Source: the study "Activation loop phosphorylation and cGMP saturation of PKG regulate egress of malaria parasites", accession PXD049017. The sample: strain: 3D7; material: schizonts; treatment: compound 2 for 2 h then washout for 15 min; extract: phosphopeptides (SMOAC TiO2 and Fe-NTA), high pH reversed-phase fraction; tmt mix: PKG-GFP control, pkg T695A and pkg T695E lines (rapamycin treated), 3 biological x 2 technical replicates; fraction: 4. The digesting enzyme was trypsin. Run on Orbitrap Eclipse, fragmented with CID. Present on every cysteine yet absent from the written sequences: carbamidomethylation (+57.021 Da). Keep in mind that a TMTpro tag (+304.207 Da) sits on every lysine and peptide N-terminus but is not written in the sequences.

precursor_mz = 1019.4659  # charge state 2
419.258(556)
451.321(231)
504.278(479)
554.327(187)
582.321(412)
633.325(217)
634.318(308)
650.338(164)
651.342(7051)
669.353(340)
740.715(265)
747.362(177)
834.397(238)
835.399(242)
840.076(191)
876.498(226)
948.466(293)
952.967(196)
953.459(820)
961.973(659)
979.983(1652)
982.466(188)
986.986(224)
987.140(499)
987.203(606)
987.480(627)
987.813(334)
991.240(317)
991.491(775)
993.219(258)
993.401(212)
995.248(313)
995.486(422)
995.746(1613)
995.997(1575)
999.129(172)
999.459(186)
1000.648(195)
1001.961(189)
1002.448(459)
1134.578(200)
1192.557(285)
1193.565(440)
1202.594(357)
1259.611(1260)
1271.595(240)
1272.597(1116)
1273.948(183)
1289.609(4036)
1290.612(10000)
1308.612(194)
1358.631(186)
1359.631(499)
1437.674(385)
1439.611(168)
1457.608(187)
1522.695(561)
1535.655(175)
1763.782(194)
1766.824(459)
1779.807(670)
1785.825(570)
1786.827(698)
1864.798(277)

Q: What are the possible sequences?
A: NYS[Phospho]PPNFSNESIER
Chance of being right: 99%

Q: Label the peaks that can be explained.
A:
m/z 504.278: y4
m/z 633.325: y5
m/z 747.362: y6
m/z 834.397: y7
m/z 1192.557: y10
m/z 1289.609: y11
m/z 419.258: b1
m/z 582.321: b2
m/z 1271.595: y11-H2O
m/z 1272.597: y11-NH3
m/z 1358.631: y12-H3PO4
m/z 651.342: b3-H3PO4
m/z 554.327: a2
m/z 835.399: y7 isotope

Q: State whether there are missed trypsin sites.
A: The peptide contains none.